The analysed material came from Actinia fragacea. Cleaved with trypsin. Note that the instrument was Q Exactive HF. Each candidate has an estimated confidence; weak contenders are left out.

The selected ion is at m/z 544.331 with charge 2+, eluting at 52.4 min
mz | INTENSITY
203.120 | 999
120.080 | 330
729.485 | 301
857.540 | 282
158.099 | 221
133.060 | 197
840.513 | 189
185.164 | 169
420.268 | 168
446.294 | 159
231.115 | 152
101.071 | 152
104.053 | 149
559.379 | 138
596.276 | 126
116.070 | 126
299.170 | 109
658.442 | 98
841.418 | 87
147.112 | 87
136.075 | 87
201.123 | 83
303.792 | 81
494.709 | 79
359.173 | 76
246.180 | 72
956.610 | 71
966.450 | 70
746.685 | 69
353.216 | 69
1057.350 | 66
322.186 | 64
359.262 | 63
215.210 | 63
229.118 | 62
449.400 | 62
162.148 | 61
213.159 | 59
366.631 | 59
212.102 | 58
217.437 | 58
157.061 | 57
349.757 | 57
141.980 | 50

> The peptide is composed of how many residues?
10 amino acid residues.

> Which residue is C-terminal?
The residue is lysine (K).

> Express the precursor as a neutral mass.
Neutral mass = 2 × (m/z − 1.00728) = 1086.647 Da.

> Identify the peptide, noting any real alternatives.
MVQAVLSLVK
Confidence: firm, 99%
Other contenders: nothing close

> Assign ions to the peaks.
- 101.071: immonium Q
- 104.053: immonium M
- 147.112: y1
- 185.164: internal VL-CO
- 201.123: internal LS
- 203.120: a2
- 213.159: internal VL
- 231.115: b2
- 246.180: y2
- 299.170: internal VQA
- 359.173: b3
- 359.262: y3
- 420.268: y8-H2O++
- 446.294: y4
- 559.379: y5
- 658.442: y6
- 729.485: y7
- 840.513: y8-NH3
- 857.540: y8
- 956.610: y9

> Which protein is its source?
ES1 protein homolog, mitochondrial-like (LOC116292009, A0A6P8HR42, Actinia tenebrosa), residues 241 to 250.